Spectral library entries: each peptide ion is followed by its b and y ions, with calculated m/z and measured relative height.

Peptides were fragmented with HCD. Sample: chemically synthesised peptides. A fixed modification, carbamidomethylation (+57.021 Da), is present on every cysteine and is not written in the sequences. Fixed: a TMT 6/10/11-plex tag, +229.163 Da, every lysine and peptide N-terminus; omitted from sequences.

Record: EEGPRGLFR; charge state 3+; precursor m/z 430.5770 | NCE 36
175.119[819] [y1]
218.139[20] [y3^2]
322.187[280] [y2]
324.701[10] [y5^2]
359.213[659] [b1]
373.227[90] [y6^2]
399.719[200] [b5^2]
401.738[999] [y7^2]
428.230[260] [b6^2]
435.271[120] [y3]
466.259[370] [y8^2]
484.772[380] [b7^2]
488.255[759] [b2]
492.293[919] [y4]
545.277[929] [b3]
558.306[240] [b8^2]
855.452[10] [b6]
968.536[20] [b7]

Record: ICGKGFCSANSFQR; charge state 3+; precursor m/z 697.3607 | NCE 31
175.119[999] [y1]
303.178[120] [y2]
343.254[539] [b1]
450.246[100] [y3]
459.286[240] [b4^2]
487.797[250] [b5^2]
503.285[180] [b2]
537.278[180] [y4]
560.306[70] [b3]
561.331[350] [b6^2]
641.346[370] [b7^2]
651.321[130] [y5]
684.862[490] [b8^2]

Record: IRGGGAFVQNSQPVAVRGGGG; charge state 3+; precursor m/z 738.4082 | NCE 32
371.232[10] [b6^2]
385.219[170] [y9^2]
403.205[60] [y5]
444.766[140] [b7^2]
494.301[200] [b8^2]
502.273[60] [y6]
558.330[420] [b9^2]
573.310[190] [y7]
615.351[330] [b10^2]
658.867[290] [b11^2]
672.379[90] [y8]
722.897[460] [b12^2]
741.457[20] [b6]
769.432[999] [y9]
771.423[40] [b13^2]
820.957[30] [b14^2]
856.476[20] [b15^2]
888.525[80] [b7]
897.490[80] [y10]
984.522[100] [y11]
987.594[90] [b8]
1098.565[110] [y12]
1115.652[50] [b9]
1226.624[40] [y13]
1229.695[20] [b10]
1316.727[20] [b11]
1444.786[30] [b12]

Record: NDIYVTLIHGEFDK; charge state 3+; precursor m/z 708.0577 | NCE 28
344.213[10] [b1]
376.276[240] [y1]
459.240[370] [b2]
481.251[999] [y6^2]
491.303[150] [y2]
537.793[170] [y7^2]
572.324[60] [b3]
594.335[70] [y8^2]
638.371[240] [y3]
644.859[80] [y9^2]
649.869[440] [b9^2]
678.380[220] [b10^2]
694.393[40] [y10^2]
735.387[140] [b4]
742.901[310] [b11^2]
767.414[190] [y4]
775.924[20] [y11^2]
816.435[80] [b12^2]
824.435[949] [y5]
832.466[50] [y12^2]
834.456[130] [b5]
873.949[110] [b13^2]
889.980[20] [y13^2]
935.504[200] [b6]
961.494[480] [y6]
1048.588[280] [b7]
1074.578[70] [y7]
1161.672[350] [b8]

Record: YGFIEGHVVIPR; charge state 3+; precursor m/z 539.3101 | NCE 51
175.119[569] [y1]
272.172[569] [y2]
385.256[90] [y3]
393.234[460] [b1]
450.255[999] [b2]
484.324[380] [y4]
583.393[280] [y5]
597.323[929] [b3]
710.407[240] [b4]
720.452[30] [y6]
777.473[50] [y7]
839.450[220] [b5]
896.472[180] [b6]
906.516[30] [y8]

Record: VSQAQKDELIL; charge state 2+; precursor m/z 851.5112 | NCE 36
416.271[140] [b2]
544.329[170] [b3]
550.845[100] [b6^2]
608.359[659] [b7^2]
615.366[100] [b4]
672.880[999] [b8^2]
729.422[739] [b9^2]
743.425[80] [b5]
785.964[370] [b10^2]
959.597[50] [y6]
1087.656[20] [y7]
1158.693[60] [y8]
1215.710[20] [b7]
1286.752[40] [y9]

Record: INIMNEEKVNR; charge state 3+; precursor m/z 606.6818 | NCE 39
175.119[929] [y1]
289.162[170] [y2]
343.254[599] [b1]
373.248[450] [y4^2]
388.230[140] [y3]
437.769[460] [y5^2]
457.297[999] [b2]
502.290[90] [y6^2]
559.312[120] [y7^2]
570.381[979] [b3]
624.832[200] [y8^2]
681.374[170] [y9^2]
701.422[390] [b4]
715.908[450] [b8^2]
738.396[659] [y10^2]
745.488[90] [y4]
765.442[130] [b9^2]
815.465[210] [b5]
822.463[619] [b10^2]
874.531[80] [y5]
944.507[170] [b6]
1003.573[60] [y6]
1073.550[100] [b7]
1117.616[120] [y7]
1248.657[140] [y8]
1361.741[20] [y9]
1475.784[30] [y10]

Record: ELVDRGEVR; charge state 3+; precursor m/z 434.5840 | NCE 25
175.119[278] [y1]
274.187[888] [y2]
308.680[721] [y5^2]
359.213[111] [b1]
421.750[111] [b5^2]
460.251[166] [y4]
472.297[278] [b2]
514.782[999] [b7^2]
564.317[222] [b8^2]
571.365[55] [b3]
686.392[222] [b4]

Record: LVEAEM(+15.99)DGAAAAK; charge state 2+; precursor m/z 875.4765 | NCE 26
343.254[500] [b1]
376.276[375] [y1]
442.323[500] [b2]
447.313[375] [y2]
518.350[250] [y3]
571.365[500] [b3]
589.387[250] [y4]
642.402[250] [b4]
717.446[999] [y6]
771.445[250] [b5]
832.473[125] [y7]
979.508[125] [y8]
1033.507[500] [b7]
1179.588[125] [y10]
1308.630[125] [y11]
1407.699[125] [y12]